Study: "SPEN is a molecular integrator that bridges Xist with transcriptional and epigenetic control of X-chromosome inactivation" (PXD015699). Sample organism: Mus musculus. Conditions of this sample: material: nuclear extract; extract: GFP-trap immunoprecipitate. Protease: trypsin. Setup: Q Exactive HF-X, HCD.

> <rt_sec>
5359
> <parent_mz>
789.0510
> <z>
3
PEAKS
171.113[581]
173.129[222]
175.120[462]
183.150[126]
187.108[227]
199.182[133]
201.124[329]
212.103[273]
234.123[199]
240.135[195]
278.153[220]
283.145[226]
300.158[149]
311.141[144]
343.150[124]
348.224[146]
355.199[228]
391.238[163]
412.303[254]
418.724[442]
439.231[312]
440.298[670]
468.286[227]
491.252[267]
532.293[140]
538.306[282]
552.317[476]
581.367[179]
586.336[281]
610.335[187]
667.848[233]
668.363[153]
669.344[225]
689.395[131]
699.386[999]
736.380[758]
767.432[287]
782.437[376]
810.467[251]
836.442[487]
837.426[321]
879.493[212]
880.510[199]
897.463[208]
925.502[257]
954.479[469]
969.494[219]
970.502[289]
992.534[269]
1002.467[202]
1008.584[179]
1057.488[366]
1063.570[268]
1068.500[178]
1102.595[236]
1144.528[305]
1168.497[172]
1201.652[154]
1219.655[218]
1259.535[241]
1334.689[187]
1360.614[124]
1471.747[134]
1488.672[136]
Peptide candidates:
#1 NFLSDCTIHDGVAGVHFIYTR 99%
Elemental formula: C106H157N29O31S
Mass error: -0.4 ppm
Share of listed intensity explained: 34%
Bond coverage: 10 of 20
Protein match: Heterogeneous nuclear ribonucleoprotein F (Hnrnpf, Q9Z2X1)
Position in protein: 29-49
Measured neutral mass: 2364.131 Da
Stretches of unproven order: N1-I8, G11-V12, G14-V15, Y19-T20
Peak identities:
175.120  y1+
234.123  a2+
418.724  y6++
439.231  y3+
532.293  y9++
552.317  y4+
610.335  y11++
667.848  y12++
699.386  y5+
736.380  y13++
836.442  y6+
992.534  y8+
1063.570  y9+
1201.652  y11-H2O+
1219.655  y11+
1334.689  y12+
1471.747  y13+